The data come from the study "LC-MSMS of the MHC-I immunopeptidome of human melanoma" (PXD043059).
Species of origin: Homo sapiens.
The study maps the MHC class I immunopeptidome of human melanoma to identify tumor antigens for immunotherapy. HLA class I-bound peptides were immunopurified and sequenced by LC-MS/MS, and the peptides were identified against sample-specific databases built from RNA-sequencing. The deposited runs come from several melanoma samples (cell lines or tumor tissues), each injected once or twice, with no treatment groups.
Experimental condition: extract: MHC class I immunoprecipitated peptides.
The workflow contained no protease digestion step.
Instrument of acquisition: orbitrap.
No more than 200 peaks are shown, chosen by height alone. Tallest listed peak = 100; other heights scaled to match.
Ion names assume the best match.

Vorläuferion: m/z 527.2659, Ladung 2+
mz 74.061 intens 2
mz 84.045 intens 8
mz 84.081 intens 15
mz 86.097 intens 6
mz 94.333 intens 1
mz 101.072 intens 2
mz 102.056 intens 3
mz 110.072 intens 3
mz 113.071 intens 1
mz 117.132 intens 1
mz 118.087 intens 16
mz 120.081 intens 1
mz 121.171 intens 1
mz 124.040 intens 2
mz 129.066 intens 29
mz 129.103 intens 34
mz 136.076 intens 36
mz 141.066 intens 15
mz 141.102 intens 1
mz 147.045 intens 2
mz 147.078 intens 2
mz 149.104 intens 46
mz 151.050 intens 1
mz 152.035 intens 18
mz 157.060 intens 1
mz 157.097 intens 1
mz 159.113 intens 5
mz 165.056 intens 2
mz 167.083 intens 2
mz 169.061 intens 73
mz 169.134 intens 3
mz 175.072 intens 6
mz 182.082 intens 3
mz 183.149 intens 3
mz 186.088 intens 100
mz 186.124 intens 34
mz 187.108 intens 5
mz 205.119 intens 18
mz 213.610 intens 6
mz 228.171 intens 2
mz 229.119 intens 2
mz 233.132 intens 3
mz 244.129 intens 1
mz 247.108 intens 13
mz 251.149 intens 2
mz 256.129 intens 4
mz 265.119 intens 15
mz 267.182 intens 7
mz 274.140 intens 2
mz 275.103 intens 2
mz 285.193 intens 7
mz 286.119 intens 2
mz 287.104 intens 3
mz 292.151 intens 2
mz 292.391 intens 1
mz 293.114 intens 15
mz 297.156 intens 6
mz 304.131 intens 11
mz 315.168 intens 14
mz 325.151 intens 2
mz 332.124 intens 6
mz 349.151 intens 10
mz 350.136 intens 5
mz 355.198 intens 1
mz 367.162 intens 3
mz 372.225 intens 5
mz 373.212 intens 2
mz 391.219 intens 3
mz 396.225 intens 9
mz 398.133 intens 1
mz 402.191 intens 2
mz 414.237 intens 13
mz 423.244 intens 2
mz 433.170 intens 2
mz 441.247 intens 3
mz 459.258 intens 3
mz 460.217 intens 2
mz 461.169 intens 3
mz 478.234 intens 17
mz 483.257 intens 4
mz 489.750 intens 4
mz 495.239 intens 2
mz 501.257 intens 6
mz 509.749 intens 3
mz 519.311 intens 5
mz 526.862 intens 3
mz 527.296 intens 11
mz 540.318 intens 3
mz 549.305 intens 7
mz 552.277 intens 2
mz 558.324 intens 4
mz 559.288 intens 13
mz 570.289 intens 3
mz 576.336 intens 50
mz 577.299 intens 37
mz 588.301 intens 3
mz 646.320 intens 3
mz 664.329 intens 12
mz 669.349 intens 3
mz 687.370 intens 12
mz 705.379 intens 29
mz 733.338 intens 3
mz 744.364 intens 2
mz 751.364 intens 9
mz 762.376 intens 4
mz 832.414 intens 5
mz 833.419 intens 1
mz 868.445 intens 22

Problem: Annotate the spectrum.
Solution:
| m/z | ion |
|---|---|
| 118.087 | y1 +V |
| 205.119 | y2 +S |
| 292.151 | y3 +S |
| 391.219 | y4 +V |
| 519.311 | y5 +K |
| 576.336 | y6 +G |
| 705.379 | y7 +E |
| 868.445 | y8 +Y |
| 186.088 | b2 +GQ |
| 349.151 | b3 +Y |
| 762.376 | b7 |
| 187.108 | y2-H2O |
| 274.140 | y3-H2O |
| 373.212 | y4-H2O |
| 558.324 | y6-H2O |
| 687.370 | y7-H2O |
| 489.750 | y9-H2O++ |
| 169.061 | b2-NH3 |
| 332.124 | b3-NH3 |
| 461.169 | b4-NH3 |
| 744.364 | b7-H2O |
| 460.217 | b9-NH3++ |
| 147.078 | int. SS-CO |
| 157.060 | int. SS-H2O |
| 175.072 | int. SS |
| 186.124 | int. GK |
| 228.171 | int. KV |
| 265.119 | int. YE-CO |
| 275.103 | int. YE-H2O |
| 285.193 | int. GKV |
| 293.114 | int. YE |
| 297.156 | int. EGK-H2O |
| 315.168 | int. EGK |
| 350.136 | int. YEG |
| 372.225 | int. GKVS |
| 414.237 | int. EGKV |
| 478.234 | int. YEGK |
| 84.045 | E-H2O immonium |
| 84.081 | K-NH3 immonium |
| 101.072 | Q immonium |
| 102.056 | E immonium |
| 136.076 | Y immonium |

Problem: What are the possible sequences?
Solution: {"GQYEGKVSSV": "99%"}

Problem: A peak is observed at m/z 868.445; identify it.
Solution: Ion: y8. m/z: 868.445. Corresponds to the last 8 residues (YEGKVSSV), charge 1+.